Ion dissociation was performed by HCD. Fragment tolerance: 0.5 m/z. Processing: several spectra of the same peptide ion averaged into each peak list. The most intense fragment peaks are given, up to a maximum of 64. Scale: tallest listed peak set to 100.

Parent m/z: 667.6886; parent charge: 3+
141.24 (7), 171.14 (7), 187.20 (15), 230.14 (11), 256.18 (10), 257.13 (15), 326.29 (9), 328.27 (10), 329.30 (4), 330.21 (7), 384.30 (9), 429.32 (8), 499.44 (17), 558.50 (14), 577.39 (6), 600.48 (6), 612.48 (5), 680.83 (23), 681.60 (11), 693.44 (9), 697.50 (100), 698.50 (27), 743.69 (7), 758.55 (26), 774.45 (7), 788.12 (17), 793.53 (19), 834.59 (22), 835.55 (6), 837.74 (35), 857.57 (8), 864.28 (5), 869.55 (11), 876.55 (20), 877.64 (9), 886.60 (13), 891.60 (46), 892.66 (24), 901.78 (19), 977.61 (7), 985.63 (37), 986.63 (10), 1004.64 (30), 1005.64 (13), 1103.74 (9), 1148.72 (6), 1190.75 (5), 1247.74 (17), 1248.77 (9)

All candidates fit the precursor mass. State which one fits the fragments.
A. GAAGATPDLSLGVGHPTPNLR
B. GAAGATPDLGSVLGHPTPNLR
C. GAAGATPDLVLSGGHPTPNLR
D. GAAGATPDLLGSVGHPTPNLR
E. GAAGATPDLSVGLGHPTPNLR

Candidate B, GAAGATPDLGSVLGHPTPNLR. Matched fragment ions of the b and y series: 13 for A, 16 for B, 14 for C, 13 for D and 14 for E.

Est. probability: 0.99
Fragment matches:
b4+ 257.13
b5+ 328.27
y3-H2O+ 384.30
b6+ 429.32
y4+ or b12++ 499.44
y5+ 600.48
y13++ 680.83
y6+ 697.50
y6+ M+1 698.50
b10-H2O+ 793.53
y7+ 834.59
y7+ M+1 835.55
y16++ 837.74
b19++ 857.57
y17-H2O++ 864.28
y8+ 891.60
y8+ M+1 892.66
y18++ 901.78
y9+ 1004.64
y9+ M+1 1005.64
y10+ 1103.74
y11+ 1190.75
y12+ 1247.74
y12+ M+1 1248.77